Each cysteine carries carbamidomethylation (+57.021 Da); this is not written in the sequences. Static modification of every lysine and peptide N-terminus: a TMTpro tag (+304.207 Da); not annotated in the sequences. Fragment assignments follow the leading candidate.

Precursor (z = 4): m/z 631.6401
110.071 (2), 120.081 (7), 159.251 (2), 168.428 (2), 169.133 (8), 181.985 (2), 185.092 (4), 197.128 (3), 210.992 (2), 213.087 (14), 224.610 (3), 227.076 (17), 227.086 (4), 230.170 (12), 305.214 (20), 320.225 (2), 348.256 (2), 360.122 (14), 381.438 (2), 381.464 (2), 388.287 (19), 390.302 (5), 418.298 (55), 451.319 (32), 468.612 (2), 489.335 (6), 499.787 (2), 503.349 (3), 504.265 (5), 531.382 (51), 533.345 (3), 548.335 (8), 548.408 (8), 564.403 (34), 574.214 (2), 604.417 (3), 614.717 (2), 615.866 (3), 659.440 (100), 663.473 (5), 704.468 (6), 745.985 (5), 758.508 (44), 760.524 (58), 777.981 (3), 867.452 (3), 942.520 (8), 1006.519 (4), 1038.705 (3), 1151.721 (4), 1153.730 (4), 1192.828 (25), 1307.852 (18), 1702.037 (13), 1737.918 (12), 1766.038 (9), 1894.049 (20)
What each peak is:
m/z 659.44: b3
m/z 760.52: y4
m/z 418.30: b1
m/z 531.38: b2
m/z 758.51: b4
m/z 564.40: y2
m/z 451.32: y1
m/z 1192.83: y5
m/z 305.21: cleaved tag
m/z 1307.85: y6
m/z 213.09: int(PD)
m/z 360.12: int(PDM[Oxidation])
m/z 1702.04: y10-CH4SO
m/z 1766.04: y10
m/z 548.34: int(DK)
m/z 169.13: int(VP-CO)
m/z 663.47: y3
m/z 390.30: a1
m/z 1006.52: int(PDM[Oxidation]VDK)
m/z 185.09: int(PD-CO)
m/z 197.13: int(VP)
m/z 574.21: int(PDM[Oxidation]VD)
Assignment: LLQVPDM[Oxidation]VDKPVLK (prob. 99%)
Elemental formula: C97[13C]21H202N20[15N]6O30S
Calculated mass: 2522.5328 Da
Mass error: -0.6 ppm
Bond coverage: 10 of 13
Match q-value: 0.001
Neutral mass: 2522.531 Da
Order not shown by the fragments: P5-V8

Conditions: Proteolysis was carried out with trypsin. What were the spectra measured on? Orbitrap Exploris 480. Fragments with a clear isotope pattern were recalculated as singly charged ions.